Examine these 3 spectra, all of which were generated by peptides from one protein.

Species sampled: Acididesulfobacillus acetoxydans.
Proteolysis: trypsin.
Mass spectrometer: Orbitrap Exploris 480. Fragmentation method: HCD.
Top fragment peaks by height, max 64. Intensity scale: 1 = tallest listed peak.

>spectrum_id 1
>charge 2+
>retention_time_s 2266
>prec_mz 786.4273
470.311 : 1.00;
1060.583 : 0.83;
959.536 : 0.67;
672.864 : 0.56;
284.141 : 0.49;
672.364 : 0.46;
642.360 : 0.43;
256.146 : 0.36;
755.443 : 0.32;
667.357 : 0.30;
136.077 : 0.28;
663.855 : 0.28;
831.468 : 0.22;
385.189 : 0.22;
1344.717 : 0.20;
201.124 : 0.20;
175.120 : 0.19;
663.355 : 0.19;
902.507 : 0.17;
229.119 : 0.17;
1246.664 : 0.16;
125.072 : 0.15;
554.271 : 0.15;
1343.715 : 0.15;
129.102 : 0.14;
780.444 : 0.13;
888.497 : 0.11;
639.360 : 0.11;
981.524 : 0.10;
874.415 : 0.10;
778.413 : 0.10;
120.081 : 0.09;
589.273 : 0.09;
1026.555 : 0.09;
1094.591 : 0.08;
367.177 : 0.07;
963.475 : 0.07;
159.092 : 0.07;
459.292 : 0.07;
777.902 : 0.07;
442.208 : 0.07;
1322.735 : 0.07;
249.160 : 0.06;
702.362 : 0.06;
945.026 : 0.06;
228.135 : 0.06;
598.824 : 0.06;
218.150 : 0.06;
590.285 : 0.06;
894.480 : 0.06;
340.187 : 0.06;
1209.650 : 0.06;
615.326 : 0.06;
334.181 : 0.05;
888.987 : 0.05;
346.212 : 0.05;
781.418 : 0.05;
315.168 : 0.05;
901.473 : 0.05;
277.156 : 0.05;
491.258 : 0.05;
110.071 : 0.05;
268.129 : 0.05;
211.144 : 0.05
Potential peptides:
  VEPWTGFLGDPVVR (probable)
Ions assigned:
120.081: imm F
159.092: imm W
175.120: y1+
201.124: a2+
229.119: b2+
256.146: PW-CO internal
284.141: PW internal
367.177: PWT-H2O internal
385.189: PWT internal
442.208: PWTG internal
470.311: y4+
615.326: y11-NH3++
642.360: y6+
663.355: y12-H2O++
663.855: y12-H2O++ isotope
672.364: y12++
672.864: y12++ isotope
702.362: PWTGFL internal
755.443: y7+
777.902: prec-NH3++
902.507: y8+
959.536: y9+
1060.583: y10+
1246.664: y11+
1343.715: y12+
1344.717: y12+ isotope
Likely interfering peptide: GREPNIINSLYLNPLELEEHNLKLQAK (4+), giving y2+ 218.150, y3+ 346.212, y4+ 459.292, b5+ 554.271, b6+ 667.357, b7+ 780.444, b8+ 894.480

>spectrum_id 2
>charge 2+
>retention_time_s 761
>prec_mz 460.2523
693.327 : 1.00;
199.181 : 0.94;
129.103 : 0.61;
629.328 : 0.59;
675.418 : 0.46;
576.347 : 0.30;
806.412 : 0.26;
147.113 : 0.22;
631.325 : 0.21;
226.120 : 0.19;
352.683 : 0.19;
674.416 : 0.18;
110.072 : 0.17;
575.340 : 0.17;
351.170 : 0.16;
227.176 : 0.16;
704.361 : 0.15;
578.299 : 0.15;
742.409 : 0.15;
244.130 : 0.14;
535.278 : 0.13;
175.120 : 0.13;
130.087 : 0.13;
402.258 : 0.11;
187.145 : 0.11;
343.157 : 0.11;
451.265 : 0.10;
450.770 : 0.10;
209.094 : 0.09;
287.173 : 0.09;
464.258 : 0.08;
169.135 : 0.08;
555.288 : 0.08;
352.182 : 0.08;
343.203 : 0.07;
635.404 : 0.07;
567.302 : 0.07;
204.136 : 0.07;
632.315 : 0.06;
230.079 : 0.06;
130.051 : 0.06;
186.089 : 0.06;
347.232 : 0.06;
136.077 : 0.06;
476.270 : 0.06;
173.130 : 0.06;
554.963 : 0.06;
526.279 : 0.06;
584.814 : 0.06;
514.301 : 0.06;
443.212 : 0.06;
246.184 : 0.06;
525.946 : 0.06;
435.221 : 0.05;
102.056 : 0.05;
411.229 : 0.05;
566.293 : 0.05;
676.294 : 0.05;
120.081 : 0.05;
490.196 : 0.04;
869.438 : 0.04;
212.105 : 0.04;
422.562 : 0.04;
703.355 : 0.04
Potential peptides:
  LIDNLM[+15.9949]GK (confident)
Ions assigned:
129.103: y1-H2O+
130.087: y1-NH3+
147.113: y1+
199.181: a2+
204.136: y2+
227.176: b2+
287.173: y3-CH4SO+
351.170: y3+
464.258: y4+
490.196: DNLM[+15.9949] internal
514.301: y5-CH4SO+
578.299: y5+
629.328: y6-CH4SO+
676.294: y6-NH3+
693.327: y6+
742.409: y7-CH4SO+
806.412: y7+

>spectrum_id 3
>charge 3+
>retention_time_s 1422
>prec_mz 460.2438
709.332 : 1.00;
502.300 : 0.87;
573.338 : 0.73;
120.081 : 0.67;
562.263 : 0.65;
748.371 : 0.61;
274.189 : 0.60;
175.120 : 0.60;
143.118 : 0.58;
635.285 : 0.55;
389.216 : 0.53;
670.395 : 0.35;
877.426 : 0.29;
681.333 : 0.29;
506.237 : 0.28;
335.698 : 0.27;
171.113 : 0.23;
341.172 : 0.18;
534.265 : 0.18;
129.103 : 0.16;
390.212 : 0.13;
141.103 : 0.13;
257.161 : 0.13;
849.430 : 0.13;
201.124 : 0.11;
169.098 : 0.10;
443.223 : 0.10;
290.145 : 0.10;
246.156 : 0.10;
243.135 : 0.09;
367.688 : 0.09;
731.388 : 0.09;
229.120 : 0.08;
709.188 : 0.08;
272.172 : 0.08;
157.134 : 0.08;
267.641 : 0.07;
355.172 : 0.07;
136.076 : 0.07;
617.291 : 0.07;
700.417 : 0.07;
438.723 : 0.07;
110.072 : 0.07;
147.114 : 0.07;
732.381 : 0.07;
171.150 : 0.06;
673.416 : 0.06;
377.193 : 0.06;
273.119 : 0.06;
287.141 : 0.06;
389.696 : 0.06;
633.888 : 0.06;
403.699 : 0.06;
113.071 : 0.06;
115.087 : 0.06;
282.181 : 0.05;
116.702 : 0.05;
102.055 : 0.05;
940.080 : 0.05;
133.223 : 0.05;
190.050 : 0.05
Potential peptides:
  FREEFPAIVDR (confident)
Ions assigned:
102.055: imm E
120.081: imm F
141.103: PA-CO internal
169.098: PA internal
175.120: y1+
273.119: y2-NH3+
282.181: PAI internal
290.145: y2+
335.698: y6++
355.172: b5++
389.216: y3+
403.699: b6++
502.300: y4+
534.265: a4+
562.263: b4+
573.338: y5+
670.395: y6+
709.332: b5+
849.430: a7+
877.426: b7+

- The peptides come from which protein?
  CO-methylating acetyl-CoA synthase (DEACI_1304, A0A8S0WGF2).

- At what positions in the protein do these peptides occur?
  VEPWTGFLGDPVVR (126-139), LIDNLMGK (169-176), FREEFPAIVDR (449-459).

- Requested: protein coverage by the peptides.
  They cover 5% of the protein, 33 of its 726 residues.